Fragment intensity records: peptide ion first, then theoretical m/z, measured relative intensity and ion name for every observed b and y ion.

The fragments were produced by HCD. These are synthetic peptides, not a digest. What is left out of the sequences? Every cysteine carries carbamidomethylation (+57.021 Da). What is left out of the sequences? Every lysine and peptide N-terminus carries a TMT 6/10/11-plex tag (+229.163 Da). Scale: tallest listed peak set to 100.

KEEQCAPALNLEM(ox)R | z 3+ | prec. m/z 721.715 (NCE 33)
mass 294.218 abundance 6 annotation b1++; mass 322.154 abundance 18 annotation y2; mass 358.739 abundance 23 annotation b2++;
mass 423.260 abundance 41 annotation b3++; mass 451.197 abundance 2 annotation y3; mass 480.253 abundance 11 annotation y8++;
mass 487.290 abundance 35 annotation b4++; mass 564.281 abundance 3 annotation y4; mass 567.305 abundance 95 annotation b5++;
mass 587.428 abundance 3 annotation b1; mass 602.823 abundance 100 annotation b6++; mass 651.350 abundance 11 annotation b7++;
mass 678.324 abundance 6 annotation y5; mass 686.868 abundance 45 annotation b8++; mass 743.410 abundance 20 annotation b9++;
mass 791.408 abundance 5 annotation y6; mass 800.432 abundance 26 annotation b10++; mass 845.513 abundance 3 annotation b3;
mass 856.974 abundance 8 annotation b11++; mass 862.445 abundance 3 annotation y7; mass 921.495 abundance 12 annotation b12++;
mass 959.498 abundance 15 annotation y8; mass 995.013 abundance 2 annotation b13++; mass 1030.535 abundance 3 annotation y9;
mass 1133.603 abundance 3 annotation b5; mass 1204.640 abundance 8 annotation b6

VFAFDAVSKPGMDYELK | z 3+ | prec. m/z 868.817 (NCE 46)
mass 329.239 abundance 100 annotation b1; mass 376.276 abundance 55 annotation y1; mass 476.307 abundance 58 annotation b2;
mass 489.360 abundance 33 annotation y2; mass 547.344 abundance 41 annotation b3; mass 618.402 abundance 10 annotation y3;
mass 694.413 abundance 12 annotation b4; mass 712.421 abundance 4 annotation b9++; mass 781.466 abundance 20 annotation y4;
mass 809.440 abundance 66 annotation b5; mass 880.477 abundance 24 annotation b6; mass 896.493 abundance 5 annotation y5;
mass 979.545 abundance 7 annotation b7; mass 1066.577 abundance 4 annotation b8; mass 1084.555 abundance 5 annotation y7;
mass 1181.607 abundance 11 annotation y8

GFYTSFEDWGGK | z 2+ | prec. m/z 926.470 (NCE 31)
mass 287.192 abundance 8 annotation b1; mass 376.276 abundance 33 annotation y1; mass 433.297 abundance 8 annotation y2;
mass 434.260 abundance 29 annotation b2; mass 490.319 abundance 21 annotation y3; mass 597.323 abundance 26 annotation b3;
mass 676.398 abundance 100 annotation y4; mass 698.371 abundance 12 annotation b4; mass 785.403 abundance 11 annotation b5;
mass 791.425 abundance 28 annotation y5; mass 920.468 abundance 28 annotation y6; mass 932.472 abundance 11 annotation b6;
mass 1061.514 abundance 15 annotation b7; mass 1067.536 abundance 22 annotation y7; mass 1154.568 abundance 22 annotation y8;
mass 1176.541 abundance 95 annotation b8; mass 1255.616 abundance 25 annotation y9; mass 1418.679 abundance 8 annotation y10

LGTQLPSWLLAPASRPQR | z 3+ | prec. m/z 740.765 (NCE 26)
mass 175.119 abundance 36 annotation y1; mass 343.254 abundance 48 annotation b1; mass 400.230 abundance 31 annotation y3;
mass 406.230 abundance 20 annotation y7++; mass 441.749 abundance 24 annotation y8++; mass 498.291 abundance 10 annotation y9++;
mass 554.833 abundance 11 annotation y10++; mass 629.382 abundance 19 annotation b4; mass 647.873 abundance 10 annotation y11++;
mass 742.466 abundance 77 annotation b5; mass 811.453 abundance 80 annotation y7; mass 860.486 abundance 19 annotation y15++;
mass 882.490 abundance 27 annotation y8; mass 911.010 abundance 52 annotation y16++; mass 926.551 abundance 22 annotation b7;
mass 939.521 abundance 100 annotation y17++; mass 995.574 abundance 19 annotation y9; mass 1023.589 abundance 66 annotation b17++;
mass 1112.630 abundance 29 annotation b8; mass 1225.714 abundance 14 annotation b9; mass 1338.798 abundance 12 annotation b10

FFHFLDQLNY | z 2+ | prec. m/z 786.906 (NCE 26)
mass 182.081 abundance 1 annotation y1; mass 296.124 abundance 7 annotation y2; mass 409.208 abundance 3 annotation y3;
mass 461.263 abundance 5 annotation b5++; mass 518.776 abundance 29 annotation b6++; mass 524.307 abundance 4 annotation b2;
mass 537.267 abundance 3 annotation y4; mass 582.806 abundance 100 annotation b7++; mass 639.348 abundance 59 annotation b8++;
mass 652.294 abundance 1 annotation y5; mass 661.366 abundance 17 annotation b3; mass 696.369 abundance 66 annotation b9++;
mass 808.434 abundance 15 annotation b4; mass 912.446 abundance 2 annotation y7; mass 921.518 abundance 21 annotation b5;
mass 1036.545 abundance 23 annotation b6; mass 1049.505 abundance 2 annotation y8; mass 1164.604 abundance 17 annotation b7;
mass 1277.688 abundance 12 annotation b8

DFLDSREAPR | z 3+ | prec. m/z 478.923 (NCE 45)
mass 175.119 abundance 51 annotation y1; mass 272.172 abundance 24 annotation y2; mass 314.680 abundance 3 annotation y5++;
mass 343.209 abundance 35 annotation y3; mass 345.197 abundance 100 annotation b1; mass 358.196 abundance 69 annotation y6++;
mass 415.709 abundance 2 annotation y7++; mass 472.251 abundance 42 annotation y4; mass 492.266 abundance 57 annotation b2;
mass 545.786 abundance 6 annotation y9++; mass 546.780 abundance 4 annotation b7++; mass 605.350 abundance 15 annotation b3;
mass 720.377 abundance 33 annotation b4; mass 807.409 abundance 3 annotation b5

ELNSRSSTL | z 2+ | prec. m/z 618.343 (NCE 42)
mass 132.102 abundance 21 annotation y1; mass 233.150 abundance 45 annotation y2; mass 359.213 abundance 100 annotation b1;
mass 415.240 abundance 42 annotation b5++; mass 458.756 abundance 9 annotation b6++; mass 472.297 abundance 60 annotation b2;
mass 502.272 abundance 10 annotation b7++; mass 552.796 abundance 27 annotation b8++; mass 563.315 abundance 7 annotation y5;
mass 586.340 abundance 98 annotation b3; mass 650.347 abundance 16 annotation y6; mass 673.372 abundance 44 annotation b4;
mass 764.390 abundance 34 annotation y7; mass 877.474 abundance 54 annotation y8

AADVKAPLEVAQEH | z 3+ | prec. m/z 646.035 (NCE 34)
mass 156.077 abundance 100 annotation y1; mass 285.119 abundance 19 annotation y2; mass 301.207 abundance 4 annotation b1;
mass 372.244 abundance 3 annotation b2; mass 413.178 abundance 4 annotation y3; mass 472.302 abundance 18 annotation b5++;
mass 484.215 abundance 11 annotation y4; mass 487.271 abundance 26 annotation b3; mass 507.821 abundance 46 annotation b6++;
mass 556.347 abundance 6 annotation b7++; mass 583.283 abundance 4 annotation y5; mass 586.340 abundance 3 annotation b4;
mass 612.889 abundance 19 annotation b8++; mass 677.411 abundance 92 annotation b9++; mass 725.417 abundance 6 annotation y11++;
mass 726.945 abundance 51 annotation b10++; mass 762.464 abundance 51 annotation b11++; mass 818.449 abundance 3 annotation y13++;
mass 826.493 abundance 39 annotation b12++; mass 891.014 abundance 48 annotation b13++; mass 922.463 abundance 4 annotation y8;
mass 943.598 abundance 3 annotation b5; mass 1014.635 abundance 3 annotation b6